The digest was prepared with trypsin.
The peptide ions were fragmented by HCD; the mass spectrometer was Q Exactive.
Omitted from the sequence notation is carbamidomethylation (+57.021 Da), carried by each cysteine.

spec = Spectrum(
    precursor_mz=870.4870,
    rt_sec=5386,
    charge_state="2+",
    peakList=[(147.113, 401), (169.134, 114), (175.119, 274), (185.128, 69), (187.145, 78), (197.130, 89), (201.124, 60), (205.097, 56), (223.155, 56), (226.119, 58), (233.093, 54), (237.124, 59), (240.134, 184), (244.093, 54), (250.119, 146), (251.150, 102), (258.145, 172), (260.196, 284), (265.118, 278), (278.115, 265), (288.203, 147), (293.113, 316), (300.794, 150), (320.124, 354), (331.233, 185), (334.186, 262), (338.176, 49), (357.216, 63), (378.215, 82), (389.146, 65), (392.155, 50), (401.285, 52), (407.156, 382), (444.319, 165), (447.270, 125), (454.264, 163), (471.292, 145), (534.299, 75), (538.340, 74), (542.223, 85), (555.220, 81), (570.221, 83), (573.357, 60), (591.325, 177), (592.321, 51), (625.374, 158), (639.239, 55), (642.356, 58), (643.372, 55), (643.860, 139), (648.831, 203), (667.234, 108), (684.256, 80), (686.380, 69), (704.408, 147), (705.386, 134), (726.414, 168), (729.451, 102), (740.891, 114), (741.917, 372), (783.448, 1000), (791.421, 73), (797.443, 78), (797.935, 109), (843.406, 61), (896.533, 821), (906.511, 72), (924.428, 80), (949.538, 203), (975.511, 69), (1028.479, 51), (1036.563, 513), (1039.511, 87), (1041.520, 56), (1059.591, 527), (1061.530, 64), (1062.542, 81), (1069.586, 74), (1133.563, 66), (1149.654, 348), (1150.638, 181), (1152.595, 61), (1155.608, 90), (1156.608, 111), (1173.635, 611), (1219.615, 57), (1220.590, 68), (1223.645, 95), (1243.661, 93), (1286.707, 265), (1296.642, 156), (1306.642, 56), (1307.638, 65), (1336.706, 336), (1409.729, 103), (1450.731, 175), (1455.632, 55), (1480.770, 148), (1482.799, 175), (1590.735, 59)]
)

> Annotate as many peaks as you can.
ion	m/z
y1	147.113
y2	260.196
y3	331.233
y4	444.319
y5	573.357
y7	729.451
y9	949.538
y10	1036.563
y11	1149.654
y12	1286.707
y12^2	643.860
y14^2	741.917
b2	258.145
b4	454.264
b5	591.325
b6	704.408
b12	1296.642
b12^2	648.831
b13	1409.729
b13^2	705.386
b14	1480.770
b14^2	740.891
b15^2	797.443
y15-17^2	797.935
b2-18	240.134
b3-17	338.176
int(GYG)	278.115
int(PVH)	334.186
int(PVHL)	447.270
int(PVHLS)	534.299

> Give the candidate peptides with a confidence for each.
KEPVHLSGYGVELAIK
Estimated confidence: 0.99

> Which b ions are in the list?
b2, b4, b5, b6, b12, b13, b14 and b15.